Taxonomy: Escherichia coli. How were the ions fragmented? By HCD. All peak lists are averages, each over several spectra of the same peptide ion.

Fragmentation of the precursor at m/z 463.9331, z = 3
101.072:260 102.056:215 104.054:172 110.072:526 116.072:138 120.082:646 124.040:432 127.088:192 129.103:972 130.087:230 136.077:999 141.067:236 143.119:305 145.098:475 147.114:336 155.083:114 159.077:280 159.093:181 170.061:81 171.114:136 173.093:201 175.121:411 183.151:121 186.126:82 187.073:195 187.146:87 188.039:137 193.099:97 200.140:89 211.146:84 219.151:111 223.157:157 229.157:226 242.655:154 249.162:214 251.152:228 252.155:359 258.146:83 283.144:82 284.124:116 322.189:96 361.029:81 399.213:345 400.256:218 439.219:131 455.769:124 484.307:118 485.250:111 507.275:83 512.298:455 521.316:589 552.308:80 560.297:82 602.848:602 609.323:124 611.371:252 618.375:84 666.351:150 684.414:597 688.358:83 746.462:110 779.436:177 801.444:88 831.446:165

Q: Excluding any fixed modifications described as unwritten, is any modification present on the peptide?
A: None.

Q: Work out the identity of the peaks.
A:
- y1-H2O, 129.103
- b4, 512.298
- b3, 399.213
- y1, 147.114
- Imm-Q, 101.072
- b5, 611.371
- y1-NH3, 130.087
- Imm-E, 102.056
- y6, 779.436
- y5, 666.351
- y3, 439.219
- a4, 484.307
- y2-H2O, 258.146
- y4, 552.308

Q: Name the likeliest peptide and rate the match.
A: NRQIVLNLYEK, 99%

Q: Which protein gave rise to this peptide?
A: Uncharacterized protein YheO (yheO, P64624), residues 190 to 200.

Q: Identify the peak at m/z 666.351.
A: You are looking at y5 at m/z 666.351, which corresponds to the last 5 residues (NLYEK), charge 1+.

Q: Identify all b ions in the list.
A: b3, b4 and b5.